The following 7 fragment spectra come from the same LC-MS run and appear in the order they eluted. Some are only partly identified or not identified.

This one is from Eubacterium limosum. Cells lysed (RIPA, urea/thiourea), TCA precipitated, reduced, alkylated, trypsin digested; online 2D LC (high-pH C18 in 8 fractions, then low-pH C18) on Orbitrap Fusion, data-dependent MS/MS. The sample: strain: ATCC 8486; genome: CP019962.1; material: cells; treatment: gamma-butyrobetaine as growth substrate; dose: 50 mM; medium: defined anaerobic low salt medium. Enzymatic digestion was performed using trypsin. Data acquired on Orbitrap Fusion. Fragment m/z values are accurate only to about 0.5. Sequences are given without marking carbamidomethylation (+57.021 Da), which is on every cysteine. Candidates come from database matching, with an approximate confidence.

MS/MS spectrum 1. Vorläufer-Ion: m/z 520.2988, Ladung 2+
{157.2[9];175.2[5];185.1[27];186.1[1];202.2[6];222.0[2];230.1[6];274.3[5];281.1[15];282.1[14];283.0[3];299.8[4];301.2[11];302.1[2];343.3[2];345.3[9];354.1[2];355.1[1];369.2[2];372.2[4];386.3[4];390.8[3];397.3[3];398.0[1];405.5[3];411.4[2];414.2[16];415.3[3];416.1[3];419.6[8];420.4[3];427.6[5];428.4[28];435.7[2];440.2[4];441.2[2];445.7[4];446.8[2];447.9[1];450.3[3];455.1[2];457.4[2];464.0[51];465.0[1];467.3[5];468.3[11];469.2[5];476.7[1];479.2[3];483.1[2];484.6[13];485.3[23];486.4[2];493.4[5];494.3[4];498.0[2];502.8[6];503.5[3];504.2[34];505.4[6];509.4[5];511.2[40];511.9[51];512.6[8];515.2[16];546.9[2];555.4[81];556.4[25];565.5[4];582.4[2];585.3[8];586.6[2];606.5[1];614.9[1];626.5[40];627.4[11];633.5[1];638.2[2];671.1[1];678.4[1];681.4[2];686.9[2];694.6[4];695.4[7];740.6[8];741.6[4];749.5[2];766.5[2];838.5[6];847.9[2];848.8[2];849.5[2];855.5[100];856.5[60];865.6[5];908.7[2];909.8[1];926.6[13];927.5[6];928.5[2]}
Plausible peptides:
#1 IAN[Deamidated]NAPIAVR (0.80)
#2 IANN[Deamidated]APIAVR (0.15)
Precursor neutral mass: 1038.583 Da
Matched peaks (top candidate): {"a2 or y1-H2O": 157.2, "y1": 175.2, "b2": 185.1, "y2": 274.3, "y3": 345.3, "a4": 386.3, "b4-NH3": 397.3, "b4": 414.2, "b4 iso1": 415.3, "y8(2+)": 428.4, "y9(2+)": 464.0, "b5-H2O": 467.3, "b5-NH3": 468.3, "b5-NH3 iso1": 469.2, "b5": 485.3, "b5 iso1": 486.4, "precursor-H2O(2+)": 511.2, "y5": 555.4, "y5 iso1": 556.4, "b6": 582.4, "y6": 626.5, "y6 iso1": 627.4, "b7": 695.4, "y7": 740.6, "y7 iso1": 741.6, "y8-NH3": 838.5, "y8": 855.5, "y8 iso1": 856.5, "b9": 865.6, "y9": 926.6, "y9 iso1": 927.5}

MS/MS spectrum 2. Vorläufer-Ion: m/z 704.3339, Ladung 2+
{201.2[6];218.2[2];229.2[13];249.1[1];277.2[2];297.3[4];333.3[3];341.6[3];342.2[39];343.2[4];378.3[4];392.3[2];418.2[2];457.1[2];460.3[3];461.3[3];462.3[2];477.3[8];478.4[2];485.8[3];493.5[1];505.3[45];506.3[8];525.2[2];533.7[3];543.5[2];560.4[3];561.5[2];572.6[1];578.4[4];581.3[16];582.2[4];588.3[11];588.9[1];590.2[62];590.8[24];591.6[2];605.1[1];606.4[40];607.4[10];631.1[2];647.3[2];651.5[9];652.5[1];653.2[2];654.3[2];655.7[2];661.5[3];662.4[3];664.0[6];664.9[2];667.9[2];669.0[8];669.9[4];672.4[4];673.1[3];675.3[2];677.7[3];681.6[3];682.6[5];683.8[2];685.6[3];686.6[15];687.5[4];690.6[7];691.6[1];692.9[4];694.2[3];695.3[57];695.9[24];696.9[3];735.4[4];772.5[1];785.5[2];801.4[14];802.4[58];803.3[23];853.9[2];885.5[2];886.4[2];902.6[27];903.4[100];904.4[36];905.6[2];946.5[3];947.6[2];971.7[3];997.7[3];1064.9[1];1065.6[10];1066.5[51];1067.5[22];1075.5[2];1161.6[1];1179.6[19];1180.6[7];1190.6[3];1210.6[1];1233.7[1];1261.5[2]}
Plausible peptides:
#1 DILYTPNEEN[Deamidated]AK (0.98)
Modified residues: deamidation on N10
Monoisotopic mass: 1406.6565 Da
Species: Eubacterium limosum
Precursor neutral mass: 1406.653 Da
Matched peaks: {"y2": 218.2, "b2": 229.2, "y3": 333.3, "b3": 342.2, "a4": 477.3, "b4": 505.3, "b4 iso1": 506.3, "a5": 578.4, "y10-H2O(2+)": 581.3, "b5-H2O": 588.3, "y10(2+)": 590.2, "b5": 606.4, "b5 iso1": 607.4, "precursor-H2O(2+)": 695.3, "y7": 802.4, "y7 iso1": 803.3, "y8": 903.4, "y8 iso1": 904.4, "b8": 946.5, "b8 iso1": 947.6, "y9": 1066.5, "y9 iso1": 1067.5, "b9": 1075.5, "y10": 1179.6, "y10 iso1": 1180.6, "b10": 1190.6, "b11": 1261.5}

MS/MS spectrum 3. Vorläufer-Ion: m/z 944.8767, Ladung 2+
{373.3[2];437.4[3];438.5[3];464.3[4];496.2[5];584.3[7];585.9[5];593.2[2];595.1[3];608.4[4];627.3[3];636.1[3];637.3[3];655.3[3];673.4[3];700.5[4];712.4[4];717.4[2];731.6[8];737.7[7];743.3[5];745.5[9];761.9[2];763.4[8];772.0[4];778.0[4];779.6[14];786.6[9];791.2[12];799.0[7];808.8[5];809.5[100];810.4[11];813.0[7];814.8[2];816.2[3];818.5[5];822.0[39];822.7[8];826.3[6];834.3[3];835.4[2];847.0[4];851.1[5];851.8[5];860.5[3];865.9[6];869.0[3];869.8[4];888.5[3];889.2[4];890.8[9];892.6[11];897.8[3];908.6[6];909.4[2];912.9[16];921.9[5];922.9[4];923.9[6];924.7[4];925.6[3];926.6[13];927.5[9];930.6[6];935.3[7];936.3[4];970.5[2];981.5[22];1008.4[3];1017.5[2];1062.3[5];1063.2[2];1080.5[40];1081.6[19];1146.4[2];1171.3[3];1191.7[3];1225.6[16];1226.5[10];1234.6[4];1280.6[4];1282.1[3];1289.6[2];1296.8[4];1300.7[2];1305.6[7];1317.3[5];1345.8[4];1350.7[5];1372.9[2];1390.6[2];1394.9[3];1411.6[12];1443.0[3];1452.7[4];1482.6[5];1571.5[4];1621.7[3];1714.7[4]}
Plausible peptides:
#1 FVACN[Deamidated]ADEGDPGAFM[Oxidation]DR (0.99)
Modified residues: deamidation on N5 and oxidation on M15
Monoisotopic mass: 1887.7404 Da
Species: Eubacterium limosum
Precursor neutral mass: 1887.739 Da
Matched peaks: {"y3": 437.4, "y4": 584.3, "y5": 655.3, "y6": 712.4, "y14(2+)": 786.6, "y7": 809.5, "y7 iso1": 810.4, "y15(2+)": 822.0, "b8": 908.6, "b8 iso1": 909.4, "y9": 981.5, "b10": 1080.5, "b10 iso1": 1081.6, "y11": 1225.6, "y11 iso1": 1226.5, "b12": 1234.6, "b13": 1305.6, "y13": 1411.6, "b14": 1452.7, "b16": 1714.7}

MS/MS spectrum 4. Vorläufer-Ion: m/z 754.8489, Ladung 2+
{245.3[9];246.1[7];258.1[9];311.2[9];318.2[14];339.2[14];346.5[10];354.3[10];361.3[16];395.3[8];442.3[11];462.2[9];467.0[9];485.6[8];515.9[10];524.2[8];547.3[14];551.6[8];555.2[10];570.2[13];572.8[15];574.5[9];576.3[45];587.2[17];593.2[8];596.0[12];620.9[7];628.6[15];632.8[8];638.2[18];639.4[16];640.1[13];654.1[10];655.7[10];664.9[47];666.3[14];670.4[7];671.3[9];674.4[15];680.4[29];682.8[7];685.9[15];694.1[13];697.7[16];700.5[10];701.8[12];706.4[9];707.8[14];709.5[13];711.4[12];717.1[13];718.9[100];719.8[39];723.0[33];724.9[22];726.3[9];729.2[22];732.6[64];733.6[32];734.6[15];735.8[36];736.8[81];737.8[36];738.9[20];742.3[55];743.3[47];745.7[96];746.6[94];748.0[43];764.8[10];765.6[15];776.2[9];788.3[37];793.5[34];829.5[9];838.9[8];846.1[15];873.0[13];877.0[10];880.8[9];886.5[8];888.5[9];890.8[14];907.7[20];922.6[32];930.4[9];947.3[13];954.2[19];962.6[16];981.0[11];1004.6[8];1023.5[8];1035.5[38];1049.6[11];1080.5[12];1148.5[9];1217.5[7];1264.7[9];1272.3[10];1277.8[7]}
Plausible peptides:
#1 N[Deamidated]ETQIELSMTDAR (0.80)
#2 NETQ[Deamidated]IELSMTDAR (0.10)
Precursor neutral mass: 1507.683 Da
Matched peaks (top candidate): {"b2": 245.3, "a3": 318.2, "y3": 361.3, "y4": 462.2, "b5-NH3": 570.2, "b5": 587.2, "y5": 593.2, "y11(2+)": 632.8, "y6": 680.4, "y12(2+)": 697.7, "precursor-H2O(2+)": 745.7, "y7": 793.5, "b7": 829.5, "y8": 922.6, "y9": 1035.5, "b10": 1148.5, "y11": 1264.7}

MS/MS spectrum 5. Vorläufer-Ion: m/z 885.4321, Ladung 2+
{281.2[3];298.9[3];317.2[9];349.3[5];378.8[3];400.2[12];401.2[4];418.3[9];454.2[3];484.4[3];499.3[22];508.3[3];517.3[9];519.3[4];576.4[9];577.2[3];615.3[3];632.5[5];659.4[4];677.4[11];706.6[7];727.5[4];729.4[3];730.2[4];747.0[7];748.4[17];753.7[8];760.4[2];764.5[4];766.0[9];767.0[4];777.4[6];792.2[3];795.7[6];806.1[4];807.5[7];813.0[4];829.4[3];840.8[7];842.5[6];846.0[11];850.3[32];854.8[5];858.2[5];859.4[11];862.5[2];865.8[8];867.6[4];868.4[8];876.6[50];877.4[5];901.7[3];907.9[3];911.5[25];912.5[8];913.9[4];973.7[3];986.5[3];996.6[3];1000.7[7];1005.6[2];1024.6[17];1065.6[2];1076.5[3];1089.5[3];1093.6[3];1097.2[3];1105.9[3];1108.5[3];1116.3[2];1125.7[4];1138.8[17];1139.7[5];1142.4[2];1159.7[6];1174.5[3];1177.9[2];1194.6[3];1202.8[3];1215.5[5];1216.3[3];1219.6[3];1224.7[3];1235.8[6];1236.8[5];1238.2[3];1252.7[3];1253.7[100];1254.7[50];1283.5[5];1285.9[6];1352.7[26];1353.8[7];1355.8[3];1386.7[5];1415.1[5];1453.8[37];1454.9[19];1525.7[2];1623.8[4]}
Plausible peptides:
#1 CGVTVN[Deamidated]NLYATGGIAMK (0.95)
Modified residues: deamidation on N6
Monoisotopic mass: 1768.8488 Da
Species: Eubacterium limosum
Precursor neutral mass: 1768.850 Da
Matched peaks: {"b3": 317.2, "y3": 349.3, "b4-H2O": 400.2, "b4": 418.3, "b5-H2O": 499.3, "b5": 517.3, "y5": 519.3, "y6": 576.4, "b6-NH3": 615.3, "y7-H2O": 659.4, "y7": 677.4, "b7-NH3": 729.4, "y8": 748.4, "b8-NH3": 842.5, "b8": 859.4, "precursor-H2O(2+)": 876.6, "y9": 911.5, "y9 iso1": 912.5, "b9-NH3": 1005.6, "y10": 1024.6, "b10-NH3": 1076.5, "b10": 1093.6, "y11": 1138.8, "y11 iso1": 1139.7, "b11": 1194.6, "y12": 1253.7, "y12 iso1": 1254.7, "y13": 1352.7, "y13 iso1": 1353.8, "y14": 1453.8, "y14 iso1": 1454.9, "b16": 1623.8}

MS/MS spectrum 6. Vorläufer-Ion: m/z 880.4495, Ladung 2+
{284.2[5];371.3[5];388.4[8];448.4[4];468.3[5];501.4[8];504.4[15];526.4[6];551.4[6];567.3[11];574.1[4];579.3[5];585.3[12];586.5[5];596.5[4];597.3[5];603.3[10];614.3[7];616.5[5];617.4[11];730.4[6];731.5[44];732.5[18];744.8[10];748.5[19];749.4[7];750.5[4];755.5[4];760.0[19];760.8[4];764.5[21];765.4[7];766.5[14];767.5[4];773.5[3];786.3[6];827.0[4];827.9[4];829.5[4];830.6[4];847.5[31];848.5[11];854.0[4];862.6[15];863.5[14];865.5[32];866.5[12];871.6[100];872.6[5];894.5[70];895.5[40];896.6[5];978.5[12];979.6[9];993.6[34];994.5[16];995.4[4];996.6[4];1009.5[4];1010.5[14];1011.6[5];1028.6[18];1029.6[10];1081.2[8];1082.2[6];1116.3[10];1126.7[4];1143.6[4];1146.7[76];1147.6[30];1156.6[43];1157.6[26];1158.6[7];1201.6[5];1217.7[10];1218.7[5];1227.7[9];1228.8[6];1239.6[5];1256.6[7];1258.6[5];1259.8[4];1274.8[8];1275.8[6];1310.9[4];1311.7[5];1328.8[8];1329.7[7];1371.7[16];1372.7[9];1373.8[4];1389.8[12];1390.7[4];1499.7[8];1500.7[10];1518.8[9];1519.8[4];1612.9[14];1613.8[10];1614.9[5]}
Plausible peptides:
#1 QIEN[Deamidated]GAPADVFISAAQK (0.90)
Modified residues: deamidation on N4
Monoisotopic mass: 1758.8788 Da
Precursor neutral mass: 1758.884 Da
Matched peaks: {"b3": 371.3, "b4-H2O": 468.3, "y5": 504.4, "b5-NH3": 526.4, "b6-H2O": 596.5, "b6-NH3": 597.3, "b6": 614.3, "y6": 617.4, "y15(2+)": 760.0, "y7": 764.5, "y8": 863.5, "precursor-H2O(2+)": 871.6, "y9 or b10-H2O": 978.5, "b11-NH3": 1126.7, "b11": 1143.6, "y11": 1146.7, "y11 iso1": 1147.6, "y12": 1217.7, "y12 iso1": 1218.7, "b12-NH3": 1239.6, "b12": 1256.6, "y13": 1274.8, "y13 iso1": 1275.8, "y14-H2O": 1371.7, "y14-H2O iso1": 1372.7, "y14": 1389.8, "y14 iso1": 1390.7, "y15-H2O": 1500.7, "y15": 1518.8, "y15 iso1": 1519.8}

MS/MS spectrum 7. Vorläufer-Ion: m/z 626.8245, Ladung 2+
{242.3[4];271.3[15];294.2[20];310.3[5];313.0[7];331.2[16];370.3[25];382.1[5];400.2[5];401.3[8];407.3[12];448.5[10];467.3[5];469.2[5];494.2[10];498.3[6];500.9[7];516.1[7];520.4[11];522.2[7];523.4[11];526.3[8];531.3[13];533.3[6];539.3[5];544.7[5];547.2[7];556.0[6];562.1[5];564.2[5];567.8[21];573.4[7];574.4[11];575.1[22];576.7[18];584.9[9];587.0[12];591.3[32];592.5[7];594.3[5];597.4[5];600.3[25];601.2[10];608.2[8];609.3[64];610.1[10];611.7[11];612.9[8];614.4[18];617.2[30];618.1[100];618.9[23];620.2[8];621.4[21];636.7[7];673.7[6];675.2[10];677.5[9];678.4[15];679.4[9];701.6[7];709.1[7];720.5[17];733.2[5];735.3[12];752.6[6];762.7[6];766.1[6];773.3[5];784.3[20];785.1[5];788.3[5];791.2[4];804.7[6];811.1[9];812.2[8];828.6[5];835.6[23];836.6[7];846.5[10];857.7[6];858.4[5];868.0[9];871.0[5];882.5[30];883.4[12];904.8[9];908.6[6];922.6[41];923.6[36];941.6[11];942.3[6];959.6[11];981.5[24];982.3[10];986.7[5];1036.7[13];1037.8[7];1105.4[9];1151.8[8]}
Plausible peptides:
#1 TN[Deamidated]NSDVTLIFK (0.80)
#2 TNN[Deamidated]SDVTLIFK (0.20)
Species: Eubacterium limosum
Precursor neutral mass: 1251.634 Da
Matched peaks (top candidate): {"y2": 294.2, "b3": 331.2, "b4-H2O": 400.2, "b4-NH3": 401.3, "y3": 407.3, "b5-NH3": 516.1, "y4": 520.4, "b5": 533.3, "precursor-H2O(2+)": 618.1, "y5": 621.4, "y6": 720.5, "y7": 835.6, "y7 iso1": 836.6, "b8": 846.5, "y8": 922.6, "b9-H2O": 941.6, "b9": 959.6, "y9": 1036.7, "y9 iso1": 1037.8, "y10": 1151.8}